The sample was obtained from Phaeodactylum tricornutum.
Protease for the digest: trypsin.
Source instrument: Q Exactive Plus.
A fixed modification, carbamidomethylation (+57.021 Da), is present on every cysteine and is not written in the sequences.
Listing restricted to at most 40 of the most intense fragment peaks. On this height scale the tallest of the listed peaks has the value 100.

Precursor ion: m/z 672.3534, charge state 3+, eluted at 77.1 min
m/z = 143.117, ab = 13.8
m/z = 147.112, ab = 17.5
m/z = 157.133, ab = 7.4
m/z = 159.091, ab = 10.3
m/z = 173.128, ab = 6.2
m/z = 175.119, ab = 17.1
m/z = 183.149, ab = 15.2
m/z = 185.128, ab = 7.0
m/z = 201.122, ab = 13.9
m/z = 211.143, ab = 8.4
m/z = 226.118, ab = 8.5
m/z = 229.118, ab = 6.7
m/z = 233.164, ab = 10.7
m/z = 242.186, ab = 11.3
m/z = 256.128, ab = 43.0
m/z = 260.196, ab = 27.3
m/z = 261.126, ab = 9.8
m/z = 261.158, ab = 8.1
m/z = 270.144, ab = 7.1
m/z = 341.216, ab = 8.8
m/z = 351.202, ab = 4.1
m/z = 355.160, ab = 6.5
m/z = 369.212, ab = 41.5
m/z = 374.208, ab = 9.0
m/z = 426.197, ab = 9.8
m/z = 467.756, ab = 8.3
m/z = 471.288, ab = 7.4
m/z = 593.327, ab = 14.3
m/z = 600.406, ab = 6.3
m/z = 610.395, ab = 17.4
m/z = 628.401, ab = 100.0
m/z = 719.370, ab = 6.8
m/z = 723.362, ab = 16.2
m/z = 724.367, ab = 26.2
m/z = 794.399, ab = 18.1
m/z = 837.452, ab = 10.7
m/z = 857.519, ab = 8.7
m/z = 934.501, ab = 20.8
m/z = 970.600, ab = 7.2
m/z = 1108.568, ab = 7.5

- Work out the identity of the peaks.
  147.112	y1
593.327	y5
724.367	y6
837.452	y7
934.501	y8
467.756	y8++
1108.568	y10
369.212	b4
723.362	b7
794.399	b8
351.202	b4-H2O
341.216	a4
270.144	int PAT
355.160	int PQE
426.197	int PQEA

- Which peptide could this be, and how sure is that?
  VPATPQEALSSPLMGLFEK (99%)

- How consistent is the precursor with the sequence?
  Calculation gives m/z 672.3554, hence an error of -3.0 ppm.

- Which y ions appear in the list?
  y1, y5, y6, y7, y8 and y10.

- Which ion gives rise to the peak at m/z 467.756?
  Peak at m/z 467.756, assigned y8++: the last 8 residues (PLMGLFEK), charge 2+.